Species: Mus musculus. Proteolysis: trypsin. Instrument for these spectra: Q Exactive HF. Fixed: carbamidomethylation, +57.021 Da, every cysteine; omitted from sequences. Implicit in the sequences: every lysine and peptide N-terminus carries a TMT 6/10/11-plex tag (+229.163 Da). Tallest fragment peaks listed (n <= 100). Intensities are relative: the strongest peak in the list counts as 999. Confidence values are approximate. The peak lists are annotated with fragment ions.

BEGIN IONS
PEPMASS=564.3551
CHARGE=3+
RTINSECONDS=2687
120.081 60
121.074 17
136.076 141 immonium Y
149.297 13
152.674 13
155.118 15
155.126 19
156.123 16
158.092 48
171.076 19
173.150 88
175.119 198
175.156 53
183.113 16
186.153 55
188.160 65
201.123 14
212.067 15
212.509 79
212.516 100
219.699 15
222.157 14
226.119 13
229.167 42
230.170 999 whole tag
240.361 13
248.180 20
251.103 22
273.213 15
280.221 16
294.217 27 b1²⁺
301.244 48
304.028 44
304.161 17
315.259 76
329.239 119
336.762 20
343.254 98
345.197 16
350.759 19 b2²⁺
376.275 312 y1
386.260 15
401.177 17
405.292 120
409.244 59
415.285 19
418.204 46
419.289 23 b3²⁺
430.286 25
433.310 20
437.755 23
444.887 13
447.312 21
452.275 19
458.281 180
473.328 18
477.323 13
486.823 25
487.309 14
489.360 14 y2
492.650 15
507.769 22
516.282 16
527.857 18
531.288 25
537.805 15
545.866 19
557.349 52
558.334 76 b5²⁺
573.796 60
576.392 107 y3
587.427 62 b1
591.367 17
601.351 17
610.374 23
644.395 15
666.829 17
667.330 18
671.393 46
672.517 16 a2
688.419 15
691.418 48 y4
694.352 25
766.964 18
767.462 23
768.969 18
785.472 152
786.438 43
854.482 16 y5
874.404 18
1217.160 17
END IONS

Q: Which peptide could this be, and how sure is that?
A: KIHYDSIK
P(correct): 99%

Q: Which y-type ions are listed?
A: y1, y2, y3, y4 and y5.